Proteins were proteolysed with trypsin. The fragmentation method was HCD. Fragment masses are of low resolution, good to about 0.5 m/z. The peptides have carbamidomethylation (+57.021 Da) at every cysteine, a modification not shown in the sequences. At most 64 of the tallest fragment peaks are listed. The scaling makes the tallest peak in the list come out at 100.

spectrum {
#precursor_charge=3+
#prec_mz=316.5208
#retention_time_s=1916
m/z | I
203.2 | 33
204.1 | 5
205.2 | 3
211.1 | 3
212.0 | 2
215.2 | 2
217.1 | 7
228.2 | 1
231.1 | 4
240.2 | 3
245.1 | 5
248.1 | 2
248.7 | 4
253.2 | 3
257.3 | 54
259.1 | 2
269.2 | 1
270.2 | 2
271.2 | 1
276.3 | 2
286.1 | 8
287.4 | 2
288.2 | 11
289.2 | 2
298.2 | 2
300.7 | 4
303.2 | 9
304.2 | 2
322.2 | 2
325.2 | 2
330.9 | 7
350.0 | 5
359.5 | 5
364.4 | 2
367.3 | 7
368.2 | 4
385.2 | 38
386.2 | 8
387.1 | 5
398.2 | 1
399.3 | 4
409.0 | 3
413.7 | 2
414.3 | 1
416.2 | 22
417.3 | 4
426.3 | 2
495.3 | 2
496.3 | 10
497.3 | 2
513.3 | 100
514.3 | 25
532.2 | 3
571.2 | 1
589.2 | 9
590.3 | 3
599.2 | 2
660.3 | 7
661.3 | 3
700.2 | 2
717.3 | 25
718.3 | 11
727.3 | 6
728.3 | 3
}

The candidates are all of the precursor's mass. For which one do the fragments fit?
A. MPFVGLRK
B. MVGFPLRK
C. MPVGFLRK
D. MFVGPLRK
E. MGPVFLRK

B, sequence MVGFPLRK. Matched b and y fragment ions: 4 for A, 12 for B, 5 for C, 7 for D and 6 for E.

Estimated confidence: near certain
Peak labels: y_2 +RK at 303.2 | y_3 +L at 416.2 | y_4 +P at 513.3 | y_4^2 at 257.3 | y_5 +F at 660.3 | y_6 +G at 717.3 | b_2 +MV at 231.1 | b_3 +G at 288.2 | b_5 +FP at 532.2 | y_2-NH3 at 286.1 | y_4-NH3 at 496.3 | a_2 at 203.2 | y_3 M+1 at 417.3 | y_4-NH3 M+1 at 497.3 | y_4 M+1 at 514.3 | y_5 M+1 at 661.3 | y_6 M+1 at 718.3